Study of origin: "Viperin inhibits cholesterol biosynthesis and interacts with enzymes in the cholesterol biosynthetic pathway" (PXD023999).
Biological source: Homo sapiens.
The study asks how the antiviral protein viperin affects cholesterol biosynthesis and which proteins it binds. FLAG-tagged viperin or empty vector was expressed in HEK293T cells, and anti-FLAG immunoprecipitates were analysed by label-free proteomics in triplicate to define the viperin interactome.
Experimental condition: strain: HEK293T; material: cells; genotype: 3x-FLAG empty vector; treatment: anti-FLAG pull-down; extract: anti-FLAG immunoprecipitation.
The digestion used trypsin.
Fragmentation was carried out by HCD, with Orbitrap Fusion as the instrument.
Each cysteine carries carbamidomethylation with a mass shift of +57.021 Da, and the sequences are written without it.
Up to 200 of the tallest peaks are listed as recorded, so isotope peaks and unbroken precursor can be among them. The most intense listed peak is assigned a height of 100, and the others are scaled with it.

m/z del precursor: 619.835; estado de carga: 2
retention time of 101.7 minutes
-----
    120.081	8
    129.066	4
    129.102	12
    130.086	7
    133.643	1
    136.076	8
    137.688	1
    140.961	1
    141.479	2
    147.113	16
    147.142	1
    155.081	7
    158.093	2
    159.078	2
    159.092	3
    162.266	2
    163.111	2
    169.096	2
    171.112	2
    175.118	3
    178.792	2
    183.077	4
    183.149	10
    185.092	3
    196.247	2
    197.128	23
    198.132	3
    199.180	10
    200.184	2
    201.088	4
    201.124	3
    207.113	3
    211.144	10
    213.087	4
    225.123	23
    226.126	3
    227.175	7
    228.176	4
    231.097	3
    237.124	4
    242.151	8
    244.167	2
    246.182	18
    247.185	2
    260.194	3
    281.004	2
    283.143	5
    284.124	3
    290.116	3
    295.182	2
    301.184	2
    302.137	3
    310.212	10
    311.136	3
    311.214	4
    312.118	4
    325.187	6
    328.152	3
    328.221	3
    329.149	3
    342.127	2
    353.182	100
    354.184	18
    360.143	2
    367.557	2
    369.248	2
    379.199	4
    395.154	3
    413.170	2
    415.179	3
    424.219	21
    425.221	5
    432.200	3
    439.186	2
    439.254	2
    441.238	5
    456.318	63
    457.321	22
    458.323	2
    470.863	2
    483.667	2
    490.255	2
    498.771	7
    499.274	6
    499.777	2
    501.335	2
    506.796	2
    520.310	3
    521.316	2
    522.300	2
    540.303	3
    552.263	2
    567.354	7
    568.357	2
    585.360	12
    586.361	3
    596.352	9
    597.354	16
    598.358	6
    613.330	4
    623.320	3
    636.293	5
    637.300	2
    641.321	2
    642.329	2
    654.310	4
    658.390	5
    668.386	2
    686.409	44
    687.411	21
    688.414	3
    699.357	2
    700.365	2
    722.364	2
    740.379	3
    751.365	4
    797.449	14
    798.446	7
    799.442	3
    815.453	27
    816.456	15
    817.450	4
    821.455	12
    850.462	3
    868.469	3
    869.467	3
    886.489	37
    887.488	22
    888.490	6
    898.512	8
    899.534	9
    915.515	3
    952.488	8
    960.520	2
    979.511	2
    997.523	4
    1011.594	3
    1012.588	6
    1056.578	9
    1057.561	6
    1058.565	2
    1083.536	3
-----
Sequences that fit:
- [Gln->pyro-Glu]-QLQAETEPIVK (99%)
Share of listed intensity explained: 69%; Backbone bonds with an ion: 8 of 10; Organism: Homo sapiens; Stretches of unproven order: Q1-L2, P8-I9
Fragment annotation: [(129.102, "y1-18"), (130.086, "y1-17"), (147.113, "y1"), (183.077, "internal-AE-18"), (183.149, "internal-PI-28"), (197.128, "a2"), (198.132, "a2 isotope"), (201.088, "internal-AE"), (207.113, "b2-18"), (211.144, "internal-PI"), (213.087, "internal-ET-18"), (225.123, "b2"), (226.126, "b2 isotope"), (231.097, "internal-ET"), (242.151, "internal-LQ"), (246.182, "y2"), (247.185, "y2 isotope"), (284.124, "internal-AET-18"), (302.137, "internal-AET"), (310.212, "internal-PIV"), (311.214, "internal-PIV isotope"), (325.187, "a3"), (328.152, "internal-TEP"), (342.127, "internal-ETE-18"), (353.182, "b3"), (354.184, "b3 isotope"), (360.143, "internal-ETE"), (424.219, "b4"), (425.221, "b4 isotope"), (439.254, "internal-EPIV"), (441.238, "internal-TEPI"), (456.318, "y4"), (457.321, "y4 isotope"), (458.323, "y4 2nd isotope"), (498.771, "y9-18^2"), (499.274, "y9-18^2 isotope"), (499.777, "y9-18^2 2nd isotope"), (567.354, "y5-18"), (568.357, "y5-18 isotope"), (585.360, "y5"), (586.361, "y5 isotope"), (636.293, "b6-18"), (637.300, "b6-18 isotope"), (654.310, "b6"), (686.409, "y6"), (687.411, "y6 isotope"), (688.414, "y6 2nd isotope"), (797.449, "y7-18"), (798.446, "y7-18 isotope"), (799.442, "y7-18 2nd isotope"), (815.453, "y7"), (816.456, "y7 isotope"), (869.467, "y8-17"), (886.489, "y8"), (887.488, "y8 isotope"), (888.490, "y8 2nd isotope"), (997.523, "y9-17")]